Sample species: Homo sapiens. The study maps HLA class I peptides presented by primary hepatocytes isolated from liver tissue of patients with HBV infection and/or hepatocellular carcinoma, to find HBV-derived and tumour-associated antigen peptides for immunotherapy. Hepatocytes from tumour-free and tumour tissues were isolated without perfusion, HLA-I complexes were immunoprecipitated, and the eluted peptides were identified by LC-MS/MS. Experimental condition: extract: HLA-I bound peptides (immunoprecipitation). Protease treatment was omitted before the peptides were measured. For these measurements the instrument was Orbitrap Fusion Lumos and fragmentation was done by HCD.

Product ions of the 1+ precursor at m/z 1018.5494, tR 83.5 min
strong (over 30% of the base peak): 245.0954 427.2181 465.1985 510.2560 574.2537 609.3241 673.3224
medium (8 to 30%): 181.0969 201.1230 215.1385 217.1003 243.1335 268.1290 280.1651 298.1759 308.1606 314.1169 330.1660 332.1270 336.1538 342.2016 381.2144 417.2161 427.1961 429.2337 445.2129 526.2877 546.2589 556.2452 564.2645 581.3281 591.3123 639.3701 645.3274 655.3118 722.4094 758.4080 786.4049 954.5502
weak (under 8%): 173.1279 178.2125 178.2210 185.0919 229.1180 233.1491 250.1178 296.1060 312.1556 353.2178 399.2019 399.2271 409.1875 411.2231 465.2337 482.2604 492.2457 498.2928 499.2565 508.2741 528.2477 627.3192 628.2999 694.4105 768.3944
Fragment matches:
233.1491 y2 +TL
245.0954 b2 +M[+15.9949]P
332.1270 b3 +S
445.2129 b4 +L
574.2537 b5 +E
673.3224 b6 +V
786.4049 b7 +I
215.1385 y2-18
181.0969 b2-64
268.1290 b3-64
381.2144 b4-64
427.1961 b4-18
510.2560 b5-64
556.2452 b5-18
609.3241 b6-64
655.3118 b6-18
722.4094 b7-64
768.3944 b7-18
217.1003 a2
417.2161 a4
546.2589 a5
645.3274 a6
758.4080 a7
954.5502 parent-64
280.1651 PSL-18 internal
298.1759 PSL internal
312.1556 SLE-18 internal
330.1660 SLE internal
342.2016 LEV internal
427.2181 PSLE internal
429.2337 SLEV internal
526.2877 PSLEV internal
639.3701 PSLEVI internal
Likeliest peptide: M[+15.9949]PSLEVITL (99%)
PTMs: oxidation on M1 | Calculated monoisotopic mass: 1017.5416 Da | Precursor mass error: +0.5 ppm | Cleavages seen: 6 of 8 | Source protein: Cilia- and flagella-associated protein 410 (CFAP410, O43822) | Protein positions: 39-47 | Organism: Homo sapiens | Precursor neutral mass: 1017.542 Da | Residues whose order the peaks leave open: M1-P2, T8-L9